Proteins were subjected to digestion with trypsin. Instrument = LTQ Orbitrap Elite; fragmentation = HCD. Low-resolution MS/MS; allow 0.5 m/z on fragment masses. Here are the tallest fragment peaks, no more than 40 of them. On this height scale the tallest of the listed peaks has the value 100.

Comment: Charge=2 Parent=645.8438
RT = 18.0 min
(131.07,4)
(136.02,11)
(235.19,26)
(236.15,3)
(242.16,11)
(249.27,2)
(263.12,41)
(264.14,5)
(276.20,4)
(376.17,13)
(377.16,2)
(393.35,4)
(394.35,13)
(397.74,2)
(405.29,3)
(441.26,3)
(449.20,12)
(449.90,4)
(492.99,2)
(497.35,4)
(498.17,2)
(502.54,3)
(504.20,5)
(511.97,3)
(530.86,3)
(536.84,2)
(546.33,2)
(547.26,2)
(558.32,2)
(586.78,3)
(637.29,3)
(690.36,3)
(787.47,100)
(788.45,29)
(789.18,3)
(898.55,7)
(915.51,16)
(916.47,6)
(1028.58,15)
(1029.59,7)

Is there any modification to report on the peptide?
None.

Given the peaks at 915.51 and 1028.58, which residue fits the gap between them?
Delta = 113.07; match: leucine or isoleucine (L/I) (residue mass 113.08).

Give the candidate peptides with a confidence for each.
VYLQPSNNVTR
Certainty: 99%
Alternatives: none close

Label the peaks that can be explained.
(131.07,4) ?
(136.02,11) Imm-Y
(235.19,26) a2
(236.15,3) ?
(242.16,11) ?
(249.27,2) ?
(263.12,41) b2
(264.14,5) ?
(276.20,4) y2
(376.17,13) b3
(377.16,2) b3 13C
(393.35,4) ?
(394.35,13) y7(2+)
(397.74,2) ?
(405.29,3) ?
(441.26,3) ?
(449.20,12) y8-H2O(2+)
(449.90,4) ?
(492.99,2) ?
(497.35,4) ?
(498.17,2) ?
(502.54,3) ?
(504.20,5) b4
(511.97,3) ?
(530.86,3) ?
(536.84,2) ?
(546.33,2) ?
(547.26,2) ?
(558.32,2) ?
(586.78,3) ?
(637.29,3) ?
(690.36,3) y6
(787.47,100) y7
(788.45,29) y7 13C
(789.18,3) ?
(898.55,7) ?
(915.51,16) y8
(916.47,6) b8
(1028.58,15) y9
(1029.59,7) y9 13C

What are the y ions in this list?
y2, y6, y7, y8 and y9.

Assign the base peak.
m/z 787.47 represents y7, namely the last 7 residues (PSNNVTR), charge 1+.